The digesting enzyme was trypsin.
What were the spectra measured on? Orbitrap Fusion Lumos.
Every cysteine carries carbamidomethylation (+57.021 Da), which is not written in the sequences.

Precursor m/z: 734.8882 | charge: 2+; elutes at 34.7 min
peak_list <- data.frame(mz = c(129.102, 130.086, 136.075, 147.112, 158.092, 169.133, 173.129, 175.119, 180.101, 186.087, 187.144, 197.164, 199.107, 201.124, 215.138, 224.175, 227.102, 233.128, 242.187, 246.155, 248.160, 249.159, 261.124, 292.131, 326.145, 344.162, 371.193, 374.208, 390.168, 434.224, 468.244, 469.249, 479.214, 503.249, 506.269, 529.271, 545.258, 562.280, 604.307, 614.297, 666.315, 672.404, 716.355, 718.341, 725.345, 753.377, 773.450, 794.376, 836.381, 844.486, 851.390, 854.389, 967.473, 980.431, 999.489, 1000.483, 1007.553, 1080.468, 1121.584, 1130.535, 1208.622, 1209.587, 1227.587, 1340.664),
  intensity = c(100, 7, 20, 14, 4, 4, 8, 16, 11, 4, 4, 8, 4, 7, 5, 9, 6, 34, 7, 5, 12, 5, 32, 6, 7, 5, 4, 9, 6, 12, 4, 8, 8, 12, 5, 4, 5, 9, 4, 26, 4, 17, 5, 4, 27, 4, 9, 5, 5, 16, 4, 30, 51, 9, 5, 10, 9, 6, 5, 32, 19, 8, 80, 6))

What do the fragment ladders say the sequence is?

Charge 2+ and m/z 734.8882 put the neutral mass of the precursor at 1467.762 Da.

y series, C-terminal end first, starting from the mass of water plus a proton (19.018):
y1 147.112: +128.094 = K
y2 248.160: +101.048 = T
y 434.224: +186.064 = perhaps W, or A + D, or E + G (order unknown)
y 562.280: +128.056 = Q
y 725.345: +163.065 = Y
y 854.389: +129.044 = E
y 967.473: +113.084 = L/I
y 1130.535: +163.062 = Y
y 1227.587: +97.052 = P
y 1340.664: +113.077 = L/I
MH+ minus the last y ion: 128.11 = K

What the steps support is KLPYLEYQ[gap 186.064]TK; they leave the rest open. Leu and Ile weigh the same, so both are written L.

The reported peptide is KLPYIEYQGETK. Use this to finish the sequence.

Gap 186.064 -> GE (186.064)
Whole peptide: calculated 1467.761 Da, measured 1467.762.

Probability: 0.99
Matched peaks: y1 at 147.11 | y2 at 248.16 | y4 at 434.22 | y5 at 562.28 | y6 at 725.35 | y7 at 854.39 | y8 at 967.47 | y9 at 1130.54 | y10 at 1227.59 | y10++ at 614.30 | y11 at 1340.66 | b2 at 242.19 | y1-H2O at 129.10 | y1-NH3 at 130.09 | y5-NH3 at 545.26 | y7-H2O at 836.38 | y10-H2O at 1209.59 | b2-H2O at 224.18 | int QG-CO at 158.09 | int QG at 186.09 | int PY-CO at 233.13 | int PY at 261.12 | int YQ at 292.13 | int LPY at 374.21 | int PYIE at 503.25 | int PYIEY at 666.32 | imm(Y) at 136.08